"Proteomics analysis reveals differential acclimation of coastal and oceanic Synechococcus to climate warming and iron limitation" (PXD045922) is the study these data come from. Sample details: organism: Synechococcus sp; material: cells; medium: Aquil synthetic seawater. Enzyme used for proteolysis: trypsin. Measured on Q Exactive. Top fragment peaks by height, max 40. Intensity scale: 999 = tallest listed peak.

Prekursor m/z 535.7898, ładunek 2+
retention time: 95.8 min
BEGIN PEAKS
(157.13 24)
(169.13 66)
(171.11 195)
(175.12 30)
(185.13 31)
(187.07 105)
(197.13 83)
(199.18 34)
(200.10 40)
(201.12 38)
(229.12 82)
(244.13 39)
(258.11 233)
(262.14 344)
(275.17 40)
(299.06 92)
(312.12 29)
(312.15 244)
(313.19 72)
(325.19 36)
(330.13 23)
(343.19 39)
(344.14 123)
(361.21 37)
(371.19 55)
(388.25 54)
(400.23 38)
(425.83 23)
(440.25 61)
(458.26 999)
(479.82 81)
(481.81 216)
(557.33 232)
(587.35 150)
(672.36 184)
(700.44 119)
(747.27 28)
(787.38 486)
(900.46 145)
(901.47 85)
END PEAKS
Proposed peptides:
- GLIDDVPVDK (prob. 0.99)
Elemental formula: C47H79N11O17; Explained intensity: 65%; Bonds covered: 7 of 9; Residues the ladder does not order: G1-L2, D9-K10
Annotated peaks:
262.14 → y2
361.21 → y3
458.26 → y4
557.33 → y5
672.36 → y6
787.38 → y7
171.11 → b2
244.13 → y2-H2O
343.19 → y3-H2O
440.25 → y4-H2O
169.13 → VP-CO internal
197.13 → VP internal
201.12 → ID-CO internal
229.12 → ID internal
312.15 → DVP internal
330.13 → DDV internal
344.14 → IDD internal
Likely also present: ADALIAQLQK, charge 2, m/z 535.81; its peaks: b2 187.07, b3 258.11, y2 275.17, b4 371.19, y3 388.25, y5 587.35, y6 700.44